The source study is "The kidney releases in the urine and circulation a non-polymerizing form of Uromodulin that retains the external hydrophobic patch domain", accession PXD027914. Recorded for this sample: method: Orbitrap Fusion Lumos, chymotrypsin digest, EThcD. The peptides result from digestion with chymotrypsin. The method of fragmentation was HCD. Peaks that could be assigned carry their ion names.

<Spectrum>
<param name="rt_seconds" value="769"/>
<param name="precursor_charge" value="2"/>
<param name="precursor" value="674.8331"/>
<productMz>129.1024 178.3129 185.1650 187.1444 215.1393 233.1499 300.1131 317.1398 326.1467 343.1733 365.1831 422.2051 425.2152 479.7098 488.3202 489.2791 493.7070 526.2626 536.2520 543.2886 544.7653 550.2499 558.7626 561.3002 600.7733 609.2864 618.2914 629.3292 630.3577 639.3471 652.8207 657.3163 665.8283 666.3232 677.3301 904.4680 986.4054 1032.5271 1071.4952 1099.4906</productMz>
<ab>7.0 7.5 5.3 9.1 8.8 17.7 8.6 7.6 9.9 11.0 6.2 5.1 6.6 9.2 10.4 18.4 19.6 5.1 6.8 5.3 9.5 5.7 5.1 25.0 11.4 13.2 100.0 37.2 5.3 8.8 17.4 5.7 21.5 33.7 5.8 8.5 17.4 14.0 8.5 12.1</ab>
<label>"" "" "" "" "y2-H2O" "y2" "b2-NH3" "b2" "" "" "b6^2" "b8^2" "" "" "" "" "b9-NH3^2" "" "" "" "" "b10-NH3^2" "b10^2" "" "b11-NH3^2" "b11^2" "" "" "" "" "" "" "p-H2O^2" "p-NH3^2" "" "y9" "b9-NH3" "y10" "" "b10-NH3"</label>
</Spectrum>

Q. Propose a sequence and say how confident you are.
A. C(cam)RQGARGGC(cam)ITL
Estimated probability: 99%

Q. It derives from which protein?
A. Polymeric immunoglobulin receptor (PIGR, P01833), residues 56 to 67.